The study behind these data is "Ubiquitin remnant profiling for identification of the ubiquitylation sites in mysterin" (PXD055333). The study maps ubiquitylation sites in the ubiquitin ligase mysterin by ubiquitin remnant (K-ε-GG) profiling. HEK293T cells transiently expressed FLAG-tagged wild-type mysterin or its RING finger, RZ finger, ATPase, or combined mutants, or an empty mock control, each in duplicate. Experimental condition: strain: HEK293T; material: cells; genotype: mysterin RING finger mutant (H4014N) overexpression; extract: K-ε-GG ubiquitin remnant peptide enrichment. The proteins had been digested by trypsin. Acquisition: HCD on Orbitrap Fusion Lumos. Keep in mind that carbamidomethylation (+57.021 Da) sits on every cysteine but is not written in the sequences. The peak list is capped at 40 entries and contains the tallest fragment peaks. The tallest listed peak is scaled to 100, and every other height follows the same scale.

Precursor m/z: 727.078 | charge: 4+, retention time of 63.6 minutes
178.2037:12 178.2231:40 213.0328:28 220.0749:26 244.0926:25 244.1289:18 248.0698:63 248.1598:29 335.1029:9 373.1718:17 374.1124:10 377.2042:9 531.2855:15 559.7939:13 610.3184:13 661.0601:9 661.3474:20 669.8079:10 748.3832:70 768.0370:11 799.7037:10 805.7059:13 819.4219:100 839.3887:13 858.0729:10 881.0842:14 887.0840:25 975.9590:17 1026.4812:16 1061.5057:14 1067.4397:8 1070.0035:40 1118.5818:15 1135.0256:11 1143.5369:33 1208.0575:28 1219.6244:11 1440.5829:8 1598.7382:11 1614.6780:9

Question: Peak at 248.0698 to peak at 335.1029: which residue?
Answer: The step is 87.0331; serine (S) has residue mass 87.0320 and matches it.

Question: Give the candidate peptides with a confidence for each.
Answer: SCSGVEFSTSGHAYTDTGK[GG]ASGNLETK, very strong, 99%

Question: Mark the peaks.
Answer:
- y2 +TK, 248.16
- y3 +E, 377.20
- y6 +GNL, 661.35
- y7 +S, 748.38
- y8 +A, 819.42
- y9++ +K[GG], 531.29
- y10 +G, 1118.58
- y10++, 559.79
- y11 +T, 1219.62
- y11++, 610.32
- y18++, 975.96
- y19++ +T, 1026.48
- y20++ +S, 1070.00
- y21++ +F, 1143.54
- y22++ +E, 1208.06
- y22+++, 805.71
- b2 +SC, 248.07
- b3 +S, 335.10
- y21-NH3++, 1135.03
- b4-H2O, 374.11
- a2, 220.07
- int. SGV, 244.13
- int. SGVE, 373.17